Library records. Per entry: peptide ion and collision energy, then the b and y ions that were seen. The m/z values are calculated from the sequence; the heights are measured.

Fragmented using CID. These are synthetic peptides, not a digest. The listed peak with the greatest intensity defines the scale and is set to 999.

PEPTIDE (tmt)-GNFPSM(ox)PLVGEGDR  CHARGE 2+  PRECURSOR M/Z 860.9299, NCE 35
287.192 115 b(1)
347.167 461 y(3)
373.196 192 y(7)²⁺
401.235 365 b(2)
476.210 58 y(4)
533.231 403 y(5)
548.303 999 b(3)
587.282 58 y(11)²⁺
632.300 192 y(6)
645.356 77 b(4)
660.816 38 y(12)²⁺
717.838 38 y(13)²⁺
732.388 211 b(5)
745.384 58 y(7)
842.437 807 y(8)
879.423 288 b(6)
989.472 96 y(9)
1076.504 173 y(10)
1089.560 135 b(8)
1173.557 711 y(11)
1188.628 403 b(9)
1245.650 38 b(10)
1320.625 135 y(12)
1374.693 288 b(11)
1431.714 19 b(12)
1434.668 38 y(13)
1546.741 480 b(13)

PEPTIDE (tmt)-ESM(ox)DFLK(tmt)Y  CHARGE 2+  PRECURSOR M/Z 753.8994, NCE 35
359.213 80 b(1)
446.245 40 b(2)
539.339 100 y(2)
593.280 40 b(3)
652.423 50 y(3)
663.362 999 b(7)²⁺
708.307 370 b(4)
799.492 609 y(4)
855.376 40 b(5)
914.518 60 y(5)
968.460 50 b(6)
1061.554 20 y(6)
1148.586 80 y(7)

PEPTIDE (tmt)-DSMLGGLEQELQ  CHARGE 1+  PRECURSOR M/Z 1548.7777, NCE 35
563.270 100 b(3)
676.354 160 b(4)
733.375 110 b(5)
790.397 210 b(6)
903.481 230 b(7)
986.515 10 y(9)
1032.523 460 b(8)
1160.582 350 b(9)
1204.588 30 y(11)
1289.625 999 b(10)
1402.708 799 b(11)

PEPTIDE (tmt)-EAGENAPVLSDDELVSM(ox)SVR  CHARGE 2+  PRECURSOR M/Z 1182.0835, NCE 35
359.213 122 b(1)
361.219 20 y(3)
430.250 122 b(2)
487.271 82 b(3)
508.255 10 y(4)
595.287 133 y(5)
616.314 428 b(4)
627.288 31 y(11)²⁺
683.830 10 y(12)²⁺
694.355 41 y(6)
730.357 683 b(5)
781.890 10 y(14)²⁺
801.394 999 b(6)
807.439 143 y(7)
817.409 20 y(15)²⁺
898.447 61 b(7)
936.482 622 y(8)
938.951 20 y(17)²⁺
967.462 51 y(18)²⁺
997.515 449 b(8)
1002.981 31 y(19)²⁺
1051.509 520 y(9)
1110.599 428 b(9)
1166.536 61 y(10)
1197.631 51 b(10)
1253.568 224 y(11)
1312.658 622 b(11)
1366.652 173 y(12)
1427.685 693 b(12)
1465.720 31 y(13)
1556.728 194 b(13)
1562.773 979 y(14)
1633.810 235 y(15)
1669.812 153 b(14)
1747.853 184 y(16)
1768.880 275 b(15)
1855.912 41 b(16)
1876.896 10 y(17)
1933.917 71 y(18)

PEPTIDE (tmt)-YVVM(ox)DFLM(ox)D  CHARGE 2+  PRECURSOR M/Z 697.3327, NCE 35
281.080 345 y(2)
393.234 36 b(1)
394.164 236 y(3)
492.302 109 b(2)
541.233 91 y(4)
591.370 327 b(3)
656.260 363 y(5)
738.406 218 b(4)
803.295 164 y(6)
853.433 182 b(5)
902.363 73 y(7)
1000.501 600 b(6)
1001.432 273 y(8)
1113.585 999 b(7)

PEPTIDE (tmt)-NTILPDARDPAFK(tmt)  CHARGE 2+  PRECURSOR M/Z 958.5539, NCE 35
344.213 50 b(1)
376.276 270 y(1)
445.261 90 b(2)
517.303 90 y(7)²⁺
523.344 80 y(2)
555.827 10 b(8)²⁺
558.345 240 b(3)
574.817 20 y(8)²⁺
594.381 30 y(3)
613.341 50 b(9)²⁺
623.343 10 y(9)²⁺
661.867 30 b(10)²⁺
671.429 330 b(4)
679.885 20 y(10)²⁺
691.434 999 y(4)
697.385 10 b(11)²⁺
736.427 40 y(11)²⁺
768.482 20 b(5)
770.920 60 b(12)²⁺
786.951 90 y(12)²⁺
806.461 60 y(5)
883.509 659 b(6)
1033.599 929 y(7)
1110.647 40 b(8)
1148.626 40 y(8)
1225.674 769 b(9)
1245.679 260 y(9)
1358.763 110 y(10)
1393.764 40 b(11)
1471.847 30 y(11)
1540.832 90 b(12)
1572.895 40 y(12)

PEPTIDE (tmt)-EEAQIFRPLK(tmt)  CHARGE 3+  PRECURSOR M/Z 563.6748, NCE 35
188.642 20 y(1)²⁺
293.710 110 y(3)²⁺
359.213 120 b(1)
371.760 30 y(4)²⁺
376.276 330 y(1)
445.295 120 y(5)²⁺
488.255 290 b(2)
489.360 230 y(2)
501.837 60 y(6)²⁺
552.306 779 b(7)²⁺
559.292 30 b(3)
586.413 999 y(3)
600.832 30 b(8)²⁺
601.385 519 y(8)²⁺
657.374 90 b(9)²⁺
665.906 440 y(9)²⁺
687.351 370 b(4)
742.514 20 y(4)
800.435 310 b(5)
889.582 20 y(5)
947.504 80 b(6)
1002.666 10 y(6)
1103.605 20 b(7)

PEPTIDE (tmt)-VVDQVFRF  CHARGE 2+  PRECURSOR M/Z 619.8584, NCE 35
322.187 20 y(2)
329.239 130 b(1)
428.307 70 b(2)
455.743 50 y(7)²⁺
469.256 30 y(3)
537.319 549 b(7)²⁺
543.334 999 b(3)
568.324 20 y(4)
671.393 140 b(4)
696.383 859 y(5)
770.461 240 b(5)
811.410 70 y(6)
910.478 200 y(7)
917.529 110 b(6)